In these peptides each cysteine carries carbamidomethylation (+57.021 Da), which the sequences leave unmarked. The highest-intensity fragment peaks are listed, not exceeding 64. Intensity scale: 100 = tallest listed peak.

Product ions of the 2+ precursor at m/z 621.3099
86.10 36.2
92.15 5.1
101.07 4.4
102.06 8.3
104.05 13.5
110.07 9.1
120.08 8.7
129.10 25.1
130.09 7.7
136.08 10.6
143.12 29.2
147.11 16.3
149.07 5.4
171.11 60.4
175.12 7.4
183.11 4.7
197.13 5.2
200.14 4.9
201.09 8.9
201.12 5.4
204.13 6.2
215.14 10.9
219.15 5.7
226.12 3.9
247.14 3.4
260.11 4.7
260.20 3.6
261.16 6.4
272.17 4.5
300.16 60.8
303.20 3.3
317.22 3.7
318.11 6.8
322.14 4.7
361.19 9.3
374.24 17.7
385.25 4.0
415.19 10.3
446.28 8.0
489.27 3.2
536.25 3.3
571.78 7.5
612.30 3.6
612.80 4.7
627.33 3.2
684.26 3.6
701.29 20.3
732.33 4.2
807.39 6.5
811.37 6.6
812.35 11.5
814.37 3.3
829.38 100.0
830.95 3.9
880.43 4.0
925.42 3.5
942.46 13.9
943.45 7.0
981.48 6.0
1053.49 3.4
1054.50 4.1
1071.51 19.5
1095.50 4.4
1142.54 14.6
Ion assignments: no ion series assigned
Possible identities: unidentified
Observed mass: 1240.605 Da

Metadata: The sample derives from Mus musculus. Experimental condition: material: whole brain; genotype: microglia-specific Grb2 knockout (Cx3cr1-Cre Grb2 fl/fl); health: hydrocephalus. For digestion, trypsin was used. Spectra were recorded on Q Exactive Plus using HCD fragmentation.